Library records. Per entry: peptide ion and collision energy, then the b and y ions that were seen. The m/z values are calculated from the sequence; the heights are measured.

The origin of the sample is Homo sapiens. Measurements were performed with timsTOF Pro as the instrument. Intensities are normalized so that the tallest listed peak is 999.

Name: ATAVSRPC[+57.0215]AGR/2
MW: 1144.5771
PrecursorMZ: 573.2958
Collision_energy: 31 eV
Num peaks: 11
303.178 608 y_3+
430.230 708 b_5+
463.208 433 y_4+
560.261 999 y_5+
586.331 191 b_6+
803.394 516 y_7+
843.414 100 b_8+
902.463 333 y_8+
914.451 216 b_9+
971.473 383 b_10+
973.500 100 y_9+

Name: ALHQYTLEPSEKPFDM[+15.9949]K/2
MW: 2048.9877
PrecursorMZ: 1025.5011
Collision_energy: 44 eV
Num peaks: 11
294.148 779 y_2+
322.187 953 b_3+
450.246 790 b_4+
613.309 999 b_5+
653.296 627 y_5+
714.357 418 b_6+
781.391 290 y_6+
956.484 360 b_8+
1094.519 929 y_9+
1140.568 488 b_10+
1223.561 662 y_10+

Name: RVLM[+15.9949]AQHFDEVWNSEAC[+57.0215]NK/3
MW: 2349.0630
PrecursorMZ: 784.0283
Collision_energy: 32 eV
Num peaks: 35
256.177 310 b_2+
261.156 337 y_2+
369.261 394 b_3+
421.186 147 y_3+
426.729 699 b_7++
492.223 326 y_4+
500.263 999 b_8++
504.714 273 y_8++
516.296 300 b_4+
557.777 668 b_9++
587.333 200 b_5+
621.266 415 y_5+
622.298 810 b_10++
671.832 868 b_11++
708.298 873 y_6+
715.392 321 b_6+
764.872 247 b_12++
818.346 379 y_13++
821.893 552 b_13++
822.341 310 y_7+
852.451 263 b_7+
865.409 289 b_14++
929.931 431 b_15++
965.449 368 b_16++
991.412 237 y_16++
999.519 121 b_8+
1008.420 468 y_8+
1045.465 300 b_17++
1097.488 384 y_18++
1102.486 268 b_18++
1107.489 116 y_9+
1236.531 63 y_10+
1342.657 231 b_11+
1351.558 226 y_11+
1498.627 195 y_12+